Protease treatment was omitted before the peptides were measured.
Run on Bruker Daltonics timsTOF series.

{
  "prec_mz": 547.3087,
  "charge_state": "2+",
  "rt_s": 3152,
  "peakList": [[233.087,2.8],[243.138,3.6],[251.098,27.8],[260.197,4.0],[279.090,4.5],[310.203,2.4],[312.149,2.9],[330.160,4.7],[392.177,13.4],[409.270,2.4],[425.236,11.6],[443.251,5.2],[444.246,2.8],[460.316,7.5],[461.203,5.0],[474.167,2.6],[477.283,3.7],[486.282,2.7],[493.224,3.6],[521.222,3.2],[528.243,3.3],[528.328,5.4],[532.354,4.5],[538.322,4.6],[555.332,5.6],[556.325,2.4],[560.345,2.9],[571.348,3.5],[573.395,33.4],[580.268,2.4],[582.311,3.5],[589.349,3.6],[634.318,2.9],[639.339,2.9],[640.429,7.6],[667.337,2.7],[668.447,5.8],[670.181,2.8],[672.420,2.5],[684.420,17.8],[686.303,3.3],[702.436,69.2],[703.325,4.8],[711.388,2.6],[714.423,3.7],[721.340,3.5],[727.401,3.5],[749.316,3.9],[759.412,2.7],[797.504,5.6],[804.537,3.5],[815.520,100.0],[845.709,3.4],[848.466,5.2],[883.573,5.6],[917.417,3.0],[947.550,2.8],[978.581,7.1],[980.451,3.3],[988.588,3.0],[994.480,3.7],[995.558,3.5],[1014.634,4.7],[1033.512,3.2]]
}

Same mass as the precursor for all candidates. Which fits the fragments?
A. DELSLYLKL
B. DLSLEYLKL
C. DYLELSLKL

Answer: C, DYLELSLKL. Per candidate, the matched b and y ions number 3 for A, 3 for B and 11 for C.

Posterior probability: 99%
Annotated peaks: y7 (815.520), y6 (702.436), y5 (573.395), a2 (251.098), y6-H2O (684.420), b3 (392.177), y4 (460.316), y8 (978.581), y7-H2O (797.504), internal LELS (443.251), b6-H2O (703.325), internal ELS (330.160), b2 (279.090), y2 (260.197), a4 (493.224), b6 (721.340), b4 (521.222), b5 (634.318), internal ELS-H2O (312.149)